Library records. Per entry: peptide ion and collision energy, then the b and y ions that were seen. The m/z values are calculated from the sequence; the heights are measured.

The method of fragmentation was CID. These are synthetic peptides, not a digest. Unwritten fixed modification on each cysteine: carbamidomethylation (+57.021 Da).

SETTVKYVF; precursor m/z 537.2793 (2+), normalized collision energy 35
166.086 25 y1
217.082 14 b2
265.155 6 y2
318.130 5 b3
405.206 1 b7++
419.177 3 b4
428.218 5 y3
429.242 3 y7++
454.740 31 b8++
518.246 10 b5
556.313 18 y4
646.341 4 b6
655.381 9 y5
756.429 12 y6
809.404 13 b7
857.477 34 y7
908.472 100 b8

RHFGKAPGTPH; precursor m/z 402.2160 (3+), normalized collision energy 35
156.077 8 y1
253.130 10 y2
254.629 66 y5++
290.148 16 y6++
294.167 6 b2
313.680 38 b5++
349.198 100 b6++
354.177 3 y3
382.706 3 y8++
411.199 5 y4
426.235 1 b8++
441.236 6 b3
456.240 3 y9++
476.759 8 b9++
498.257 8 b4
508.251 53 y5
524.770 1 y10++
525.286 13 b10++
579.289 11 y6
626.352 15 b5
697.389 20 b6

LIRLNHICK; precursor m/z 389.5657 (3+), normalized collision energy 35
147.113 11 y1
279.147 39 y4++
307.143 33 y2
374.235 83 b6++
420.228 61 y3
430.777 22 b7++
470.761 100 y7++
510.792 39 b8++
527.303 100 y8++
557.286 11 y4
610.404 28 b5
747.462 22 b6

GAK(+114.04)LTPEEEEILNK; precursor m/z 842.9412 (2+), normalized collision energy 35
261.156 2 y2
371.204 15 b3
374.240 6 y3
437.729 2 y7++
484.288 21 b4
487.324 4 y4
550.777 2 y9++
585.336 31 b5
616.366 3 y5
745.409 4 y6
769.888 6 b13++
778.912 22 y12++
811.431 2 b7
814.430 2 y13++
874.452 3 y7
940.473 2 b8
1003.494 2 y8
1069.516 2 b9
1100.547 100 y9
1198.559 3 b10
1201.595 53 y10
1311.643 8 b11
1314.679 27 y11
1424.727 5 b12
1538.770 2 b13

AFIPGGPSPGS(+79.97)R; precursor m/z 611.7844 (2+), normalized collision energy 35
175.119 1 y1
219.113 15 b2
332.197 17 b3
342.117 1 y2
397.663 34 y8++
399.139 2 y3
429.250 2 b4
446.190 100 y9++
486.271 3 b5
496.192 7 y4
502.732 14 y10++
543.293 6 b6
576.266 4 y11++
583.224 74 y5
680.276 4 y6
727.377 3 b8
737.298 3 y7
794.319 5 y8
891.372 70 y9
1004.456 1 y10
1048.450 2 b11

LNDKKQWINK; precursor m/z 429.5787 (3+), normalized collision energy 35
147.113 2 y1
228.134 10 b2
261.156 6 y2
300.179 2 b5++
343.161 10 b3
344.692 3 y5++
364.208 5 b6++
374.240 6 y3
408.740 6 y6++
457.248 4 b7++
471.256 2 b4
472.787 30 y7++
513.790 6 b8++
530.301 100 y8++
560.319 14 y4
570.812 11 b9++
587.322 77 y9++
599.351 7 b5
688.378 5 y5
816.473 5 y6
913.489 2 b7

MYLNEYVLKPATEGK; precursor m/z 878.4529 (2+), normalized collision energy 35
295.111 6 b2
333.177 2 y3
408.195 5 b3
434.225 7 y4
471.785 1 y9++
505.262 4 y5
522.238 3 b4
553.316 3 y10++
602.314 100 y6
617.838 3 y11++
651.281 10 b5
674.859 18 y12++
712.368 9 b12++
730.409 51 y7
731.401 45 y13++
805.400 1 b14++
812.933 10 y14++
814.344 17 b6
843.493 58 y8
913.412 13 b7
942.562 41 y9
1026.496 16 b8
1105.625 45 y10
1154.591 6 b9
1234.668 14 y11
1322.681 3 b11
1348.711 14 y12
1423.729 2 b12
1461.795 6 y13
1552.772 8 b13
1609.793 2 b14

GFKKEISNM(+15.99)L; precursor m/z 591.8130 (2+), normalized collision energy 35
205.097 6 b2
279.137 48 y2
295.668 1 b5++
333.192 14 b3
393.180 29 y3
425.721 8 y7++
452.748 8 b8++
461.287 24 b4
480.212 65 y4
489.768 55 y8++
526.266 100 b9++
563.302 25 y9++
703.414 99 b6
722.339 14 y6
790.446 36 b7
850.434 52 y7
904.489 27 b8
978.529 19 y8

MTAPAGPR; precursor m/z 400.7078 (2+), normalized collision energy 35
175.119 2 y1
233.095 38 b2
249.145 17 y5++
272.172 4 y2
284.664 26 y6++
304.133 14 b3
329.193 6 y3
335.188 1 y7++
472.222 3 b5
497.283 100 y5
529.244 4 b6
568.320 99 y6
626.297 1 b7
669.368 33 y7

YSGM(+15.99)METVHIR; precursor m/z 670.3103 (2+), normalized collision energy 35
251.103 3 b2
288.203 17 y2
308.124 10 b3
313.193 3 y5++
425.262 100 y3
443.234 56 y7++
455.159 12 b4
516.752 17 y8++
524.330 36 y4
526.712 3 b9++
545.263 92 y9++
583.254 5 b10++
586.200 8 b5
588.779 68 y10++
625.378 75 y5
715.243 12 b6
754.421 54 y6
816.290 8 b7
885.461 61 y7
915.359 22 b8
1032.496 10 y8
1052.418 14 b9
1089.518 19 y9
1165.502 27 b10
1176.550 3 y10

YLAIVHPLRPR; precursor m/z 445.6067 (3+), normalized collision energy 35
136.589 3 y2++
277.155 10 b2
348.192 4 b3
388.238 2 y6++
437.772 9 y7++
494.314 13 y8++
529.833 100 y9++
586.375 5 y10++

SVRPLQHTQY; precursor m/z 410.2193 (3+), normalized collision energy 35
182.081 11 y1
187.108 8 b2
277.176 1 b5++
341.206 1 b6++
395.198 9 y6++
460.259 3 b8++
521.775 28 y8++
524.288 100 b9++

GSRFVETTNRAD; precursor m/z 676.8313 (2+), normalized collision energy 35
301.162 12 b3
338.674 2 b6++
361.183 2 y3
403.686 3 y7++
448.230 8 b4
475.226 6 y4
496.743 1 b9++
526.754 2 y9++
547.299 20 b5
574.794 100 b10++
576.274 12 y5
604.805 7 y10++
610.313 63 b11++
648.321 13 y11++
777.389 6 b7
806.364 25 y7
878.437 8 b8
905.432 20 y8
992.480 10 b9
1052.501 31 y9